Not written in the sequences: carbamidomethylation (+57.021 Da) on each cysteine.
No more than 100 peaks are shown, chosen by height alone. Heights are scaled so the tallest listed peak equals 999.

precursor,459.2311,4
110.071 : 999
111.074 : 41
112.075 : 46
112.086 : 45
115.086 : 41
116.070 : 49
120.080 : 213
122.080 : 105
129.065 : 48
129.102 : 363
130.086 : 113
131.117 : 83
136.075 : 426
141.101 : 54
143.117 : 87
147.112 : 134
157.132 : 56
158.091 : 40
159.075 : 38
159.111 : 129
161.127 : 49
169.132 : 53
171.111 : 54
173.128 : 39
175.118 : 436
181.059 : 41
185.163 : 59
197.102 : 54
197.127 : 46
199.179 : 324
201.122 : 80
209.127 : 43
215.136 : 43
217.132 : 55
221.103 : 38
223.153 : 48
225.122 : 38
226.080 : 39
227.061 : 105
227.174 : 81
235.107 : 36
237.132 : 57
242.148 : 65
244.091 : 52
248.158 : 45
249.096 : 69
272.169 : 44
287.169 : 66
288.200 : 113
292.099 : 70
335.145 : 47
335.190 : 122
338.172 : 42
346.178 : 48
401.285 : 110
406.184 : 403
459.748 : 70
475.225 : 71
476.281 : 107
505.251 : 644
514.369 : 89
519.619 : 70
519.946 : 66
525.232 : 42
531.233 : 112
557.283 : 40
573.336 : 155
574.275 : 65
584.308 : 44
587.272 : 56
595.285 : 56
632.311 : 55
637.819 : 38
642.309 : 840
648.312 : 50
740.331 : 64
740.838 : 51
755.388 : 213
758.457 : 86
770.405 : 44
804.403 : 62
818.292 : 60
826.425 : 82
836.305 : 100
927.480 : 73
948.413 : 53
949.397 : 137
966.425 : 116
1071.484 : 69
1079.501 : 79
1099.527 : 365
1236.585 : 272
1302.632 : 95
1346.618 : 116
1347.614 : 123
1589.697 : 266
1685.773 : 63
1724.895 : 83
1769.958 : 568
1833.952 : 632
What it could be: {"ILQDQHGDTALHVACR": "firm, 99%"}
Modified residues: only the fixed ones
Matched intensity: 47%
Bond coverage: 13 of 15
Source protein: NF-kappa-B inhibitor epsilon (Nfkbie, O54910)
Protein's organism: Mus musculus
Precursor neutral mass: 1832.895 Da
Order not shown by the fragments: D4-Q5, G7-D8
Assignments:
110.071 imm. H
111.074 imm. H isotope
112.086 imm. R-NH3
143.117 int(VA-CO)
158.091 y1-NH3
171.111 int(VA)
175.118 y1
199.179 a2
227.174 b2
237.132 int(HV)
242.148 int(LQ)
244.091 int(QD)
335.145 y2
406.184 y3
505.251 y4
574.275 y15+++
642.309 y5
740.331 y13++
740.838 y13++ isotope
755.388 y6
826.425 y7
927.480 y8
1079.501 b10
1099.527 y10
1236.585 y11
1346.618 y12-H2O
1347.614 y12-NH3
1589.697 y14-H2O

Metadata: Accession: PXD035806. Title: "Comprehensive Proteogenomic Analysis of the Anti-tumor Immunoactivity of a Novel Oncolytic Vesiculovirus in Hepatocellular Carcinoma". organism=Mus musculus. FFPE tissue deparaffinized with xylene, lysed in SDS, FASP digestion with trypsin; C18 nanoLC 60 min gradient; Orbitrap Exploris 480, DDA, HCD. Sample details: extract: FFPE tissue, SDS lysis, FASP trypsin digestion. Proteins were proteolysed with trypsin. MS/MS acquired on Orbitrap Exploris 480.